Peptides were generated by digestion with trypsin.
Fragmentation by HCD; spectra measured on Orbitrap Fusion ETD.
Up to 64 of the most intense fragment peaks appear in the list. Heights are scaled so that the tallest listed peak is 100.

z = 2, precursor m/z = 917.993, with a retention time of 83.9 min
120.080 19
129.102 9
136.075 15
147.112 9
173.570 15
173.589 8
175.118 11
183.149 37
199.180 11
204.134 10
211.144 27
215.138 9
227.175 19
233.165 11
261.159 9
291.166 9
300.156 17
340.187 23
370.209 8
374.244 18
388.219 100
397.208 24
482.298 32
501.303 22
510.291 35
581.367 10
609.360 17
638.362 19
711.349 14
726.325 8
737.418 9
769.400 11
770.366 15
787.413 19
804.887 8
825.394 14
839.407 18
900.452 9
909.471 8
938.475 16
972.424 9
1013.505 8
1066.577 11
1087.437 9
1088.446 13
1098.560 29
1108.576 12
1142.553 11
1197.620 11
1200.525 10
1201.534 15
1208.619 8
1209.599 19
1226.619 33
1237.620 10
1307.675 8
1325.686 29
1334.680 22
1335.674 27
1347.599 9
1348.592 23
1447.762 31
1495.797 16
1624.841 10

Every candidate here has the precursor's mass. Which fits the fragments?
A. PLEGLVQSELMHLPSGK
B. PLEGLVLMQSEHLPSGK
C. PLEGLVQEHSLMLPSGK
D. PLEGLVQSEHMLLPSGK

The answer is A. Matched b and y ions stand at 22 for A, 18 for B, 18 for C and 18 for D.

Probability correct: 99%
Marked peaks:
m/z 388.219: y4
m/z 183.149: a2
m/z 510.291: b5
m/z 1226.619: y11
m/z 482.298: a5
m/z 1447.762: b13
m/z 1098.560: y10
m/z 1325.686: y12
m/z 1335.674: b12 M+1
m/z 211.144: b2
m/z 397.208: b4
m/z 340.187: b3
m/z 1334.680: b12
m/z 501.303: y5
m/z 1209.599: y11-NH3
m/z 638.362: y6
m/z 609.360: b6
m/z 300.156: internal LEG
m/z 1495.797: y14
m/z 1066.577: b10
m/z 769.400: y7
m/z 1197.620: b11
m/z 1624.841: y15
m/z 204.134: y2
m/z 581.367: a6
m/z 147.112: y1
m/z 291.166: y3
m/z 737.418: b7
m/z 129.102: y1-H2O
m/z 1307.675: y12-H2O
m/z 1208.619: y11-H2O
m/z 370.209: y4-H2O
m/z 909.471: p-NH3^2